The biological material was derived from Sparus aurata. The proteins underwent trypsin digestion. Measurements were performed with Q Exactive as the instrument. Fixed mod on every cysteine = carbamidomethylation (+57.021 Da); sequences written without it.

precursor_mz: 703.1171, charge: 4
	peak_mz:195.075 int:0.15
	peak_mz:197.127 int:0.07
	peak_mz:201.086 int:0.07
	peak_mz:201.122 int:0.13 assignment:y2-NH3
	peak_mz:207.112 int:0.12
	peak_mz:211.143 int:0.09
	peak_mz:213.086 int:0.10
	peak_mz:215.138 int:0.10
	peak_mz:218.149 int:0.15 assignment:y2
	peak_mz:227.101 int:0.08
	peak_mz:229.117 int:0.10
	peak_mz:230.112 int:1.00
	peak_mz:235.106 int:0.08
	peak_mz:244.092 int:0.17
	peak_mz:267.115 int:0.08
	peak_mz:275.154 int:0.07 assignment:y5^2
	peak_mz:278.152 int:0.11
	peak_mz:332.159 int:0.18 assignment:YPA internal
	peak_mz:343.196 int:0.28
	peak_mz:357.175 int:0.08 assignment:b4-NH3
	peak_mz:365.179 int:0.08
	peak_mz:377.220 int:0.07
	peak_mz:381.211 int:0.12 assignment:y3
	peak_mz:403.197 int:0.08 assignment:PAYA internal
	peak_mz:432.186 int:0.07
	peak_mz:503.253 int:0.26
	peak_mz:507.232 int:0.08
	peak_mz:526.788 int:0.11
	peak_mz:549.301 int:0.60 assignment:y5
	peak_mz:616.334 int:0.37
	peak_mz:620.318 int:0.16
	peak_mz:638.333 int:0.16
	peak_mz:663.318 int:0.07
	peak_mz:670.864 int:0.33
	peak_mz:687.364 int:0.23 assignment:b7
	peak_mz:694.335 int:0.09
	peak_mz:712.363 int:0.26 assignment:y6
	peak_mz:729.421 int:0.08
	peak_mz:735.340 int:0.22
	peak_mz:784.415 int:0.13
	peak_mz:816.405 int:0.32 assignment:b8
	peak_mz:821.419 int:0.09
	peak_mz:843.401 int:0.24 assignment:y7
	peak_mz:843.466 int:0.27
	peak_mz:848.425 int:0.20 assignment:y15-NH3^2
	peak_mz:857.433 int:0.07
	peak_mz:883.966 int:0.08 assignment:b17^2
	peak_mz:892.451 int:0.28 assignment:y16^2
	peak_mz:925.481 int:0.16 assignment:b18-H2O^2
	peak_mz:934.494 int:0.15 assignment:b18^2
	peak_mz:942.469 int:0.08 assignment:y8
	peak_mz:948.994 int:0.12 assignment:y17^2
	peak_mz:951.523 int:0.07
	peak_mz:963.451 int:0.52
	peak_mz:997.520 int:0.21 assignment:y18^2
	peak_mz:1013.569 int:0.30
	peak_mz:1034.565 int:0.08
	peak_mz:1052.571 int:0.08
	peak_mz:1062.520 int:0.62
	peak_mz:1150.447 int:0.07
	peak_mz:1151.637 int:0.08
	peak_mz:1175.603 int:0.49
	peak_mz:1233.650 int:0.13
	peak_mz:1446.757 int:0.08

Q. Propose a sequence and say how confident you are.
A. SGKTELAEPIAVRPTSETVMYPAYAK (prob. 99%)

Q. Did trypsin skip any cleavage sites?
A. The missed-cleavage count is 1, with no cut after K3.

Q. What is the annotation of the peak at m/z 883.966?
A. The m/z 883.966 peak is b17^2, meaning the first 17 residues (SGKTELAEPIAVRPTSE), charge 2+.

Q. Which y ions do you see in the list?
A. y2, y3, y5, y6, y7, y8, y16, y17 and y18.

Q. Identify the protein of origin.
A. Bifunctional glutamate/proline--tRNA ligase (EPRS1, A0A671YUF6), residues 1270 to 1295.